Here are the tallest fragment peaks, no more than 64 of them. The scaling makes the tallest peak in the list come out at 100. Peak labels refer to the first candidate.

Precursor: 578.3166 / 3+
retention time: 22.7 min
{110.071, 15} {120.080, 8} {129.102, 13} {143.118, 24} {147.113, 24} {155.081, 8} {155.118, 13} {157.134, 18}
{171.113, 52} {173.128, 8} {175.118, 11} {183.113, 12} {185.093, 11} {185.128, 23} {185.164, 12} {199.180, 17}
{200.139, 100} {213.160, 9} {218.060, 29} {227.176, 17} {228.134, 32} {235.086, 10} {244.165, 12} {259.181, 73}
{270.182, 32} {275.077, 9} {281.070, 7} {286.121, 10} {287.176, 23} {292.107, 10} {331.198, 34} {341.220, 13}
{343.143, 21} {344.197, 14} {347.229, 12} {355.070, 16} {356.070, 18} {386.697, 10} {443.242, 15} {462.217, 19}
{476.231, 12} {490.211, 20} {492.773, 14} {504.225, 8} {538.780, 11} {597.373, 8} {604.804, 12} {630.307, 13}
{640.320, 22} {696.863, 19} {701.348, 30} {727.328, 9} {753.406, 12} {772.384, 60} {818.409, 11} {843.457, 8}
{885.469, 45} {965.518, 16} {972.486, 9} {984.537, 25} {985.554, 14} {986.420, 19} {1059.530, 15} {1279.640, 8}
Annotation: 200.139 a2+, 228.134 b2+, 147.113 y1+, 640.320 y12++, 696.863 y13++, 965.518 y9+, 110.071 immonium H, 341.220 b3+, 129.102 y1-H2O+, 604.804 y11++, 347.229 y3+, 753.406 y14++, 538.780 y10-NH3++, 1279.640 y12+, 597.373 y5+
Putative peptide: NILLADQGSSHHITVK
Probability: 99%
Modified residues: none
Calculated mass: 1731.9268 Da
Matched intensity: 26%
Bond coverage: 8 of 15
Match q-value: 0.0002
Source protein: Desmoplakin (DSP, E1BKT9)
Taxon: Bos taurus
Observed mass: 1731.928 Da
Residues whose order the peaks leave open: N1-I2, D6-Q7, G8-H11, H12-I13, T14-V15

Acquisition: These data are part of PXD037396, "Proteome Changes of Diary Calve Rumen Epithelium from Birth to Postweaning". The sample comes from Bos taurus. The sample: strain: Holstein; material: rumen epithelium. Protein digestion was performed with trypsin. Acquired on Q Exactive HF with HCD.